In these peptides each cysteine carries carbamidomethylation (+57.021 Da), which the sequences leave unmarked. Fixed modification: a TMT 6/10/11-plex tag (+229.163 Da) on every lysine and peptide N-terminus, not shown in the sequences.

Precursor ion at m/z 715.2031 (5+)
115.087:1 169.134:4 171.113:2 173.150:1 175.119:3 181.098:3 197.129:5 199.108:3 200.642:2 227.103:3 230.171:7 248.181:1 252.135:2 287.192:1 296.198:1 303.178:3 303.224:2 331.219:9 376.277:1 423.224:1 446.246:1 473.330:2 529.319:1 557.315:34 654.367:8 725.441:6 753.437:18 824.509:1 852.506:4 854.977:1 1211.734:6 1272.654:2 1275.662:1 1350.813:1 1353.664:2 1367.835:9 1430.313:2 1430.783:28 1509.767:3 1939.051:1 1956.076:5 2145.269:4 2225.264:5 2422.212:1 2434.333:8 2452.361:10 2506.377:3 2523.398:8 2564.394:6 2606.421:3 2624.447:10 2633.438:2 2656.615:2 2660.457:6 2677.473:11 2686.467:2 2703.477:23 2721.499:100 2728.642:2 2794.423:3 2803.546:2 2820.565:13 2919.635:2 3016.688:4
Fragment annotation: 175.119 = y1 | 230.171 = intact tag | 296.198 = int(PVV) | 303.224 = a1 | 331.219 = b1 | 423.224 = int(PEPV) | 529.319 = a3 | 557.315 = b3 | 654.367 = b4 | 725.441 = a5 | 753.437 = b5 | 824.509 = a6 | 852.506 = b6 | 1211.734 = y9 | 1350.813 = y10-NH3 | 1367.835 = y10 | 1939.051 = y16-NH3 | 1956.076 = y16 | 2225.264 = y18 | 2434.333 = y20-NH3 | 2606.421 = y22-NH3 | 2703.477 = y23-NH3
Suggested sequence: TPEPVVPTAPELRPSTSTDRPVTPKPTSR
Assignment confidence: 90%
Other contenders: none found
Mods: only the fixed ones
Molecular formula: C151[13C]8H265N41[15N]2O49
Intensity explained: 37%
Protein match: Mediator of DNA damage checkpoint protein 1 (MDC1, Q14676)
Taxon: Homo sapiens
Measured neutral mass: 3570.979 Da

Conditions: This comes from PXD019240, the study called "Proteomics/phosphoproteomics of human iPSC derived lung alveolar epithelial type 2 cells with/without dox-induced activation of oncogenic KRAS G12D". The analysed material came from Homo sapiens. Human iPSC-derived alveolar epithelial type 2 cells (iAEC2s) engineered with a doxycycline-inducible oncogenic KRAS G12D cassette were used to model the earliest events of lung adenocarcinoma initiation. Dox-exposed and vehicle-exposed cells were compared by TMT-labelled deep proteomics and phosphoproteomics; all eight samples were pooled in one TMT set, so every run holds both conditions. Sample conditions: strain: iPSC line with NKX2-1 GFP and SFTPC tdTomato reporters; material: iPSC-derived alveolar epithelial type 2 cells; genotype: doxycycline-inducible KRAS G12D in AAVS1; extract: whole proteome; tmt mix: doxycycline vs vehicle. enzyme=trypsin. Data acquired on Q Exactive HF-X. The peak lists were processed by MaxQuant, which moves fragments of known charge to their 1+ m/z.